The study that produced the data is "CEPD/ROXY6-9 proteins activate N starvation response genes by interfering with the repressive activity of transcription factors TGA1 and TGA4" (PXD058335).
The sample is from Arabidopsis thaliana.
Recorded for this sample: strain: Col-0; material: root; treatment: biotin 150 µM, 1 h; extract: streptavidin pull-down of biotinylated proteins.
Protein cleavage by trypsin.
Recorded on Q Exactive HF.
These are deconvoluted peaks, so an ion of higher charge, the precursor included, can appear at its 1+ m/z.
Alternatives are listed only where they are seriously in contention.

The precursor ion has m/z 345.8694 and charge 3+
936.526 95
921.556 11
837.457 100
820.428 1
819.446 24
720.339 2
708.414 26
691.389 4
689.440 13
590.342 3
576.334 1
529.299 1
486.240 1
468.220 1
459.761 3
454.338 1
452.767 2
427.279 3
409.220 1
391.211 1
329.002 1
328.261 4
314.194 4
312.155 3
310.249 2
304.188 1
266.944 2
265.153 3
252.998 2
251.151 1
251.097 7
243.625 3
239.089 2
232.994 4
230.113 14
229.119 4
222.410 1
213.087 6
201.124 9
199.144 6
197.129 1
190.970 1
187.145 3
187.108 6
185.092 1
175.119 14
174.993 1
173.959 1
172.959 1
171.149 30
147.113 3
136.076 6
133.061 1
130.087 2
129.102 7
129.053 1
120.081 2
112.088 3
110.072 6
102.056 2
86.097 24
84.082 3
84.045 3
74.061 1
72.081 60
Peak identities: {"175.12": "y1 +R", "304.19": "y4++ +YIR", "708.41": "y5 +T", "837.46": "y6 +E", "936.53": "y7 +V", "199.14": "b2 +VV", "314.19": "y2-NH3", "427.28": "y3-NH3", "590.34": "y4-NH3", "691.39": "y5-NH3", "819.45": "y6-H2O", "820.43": "y6-NH3", "459.76": "y7-H2O++", "171.15": "a2", "201.12": "int. VE-CO", "229.12": "int. VE", "72.08": "imm. V", "74.06": "imm. T", "84.05": "imm. E-H2O", "86.10": "imm. L/I", "102.06": "imm. E", "112.09": "imm. R-NH3", "136.08": "imm. Y"}
Peptide: VVETYIRR (confidence 99%)
Molecular formula: C46H78N14O13
Theoretical neutral mass: 1034.5873 Da
Error: -0.9 ppm
Intensity explained: 76%
Backbone bonds with an ion: 5 of 7
Neutral mass: 1034.586 Da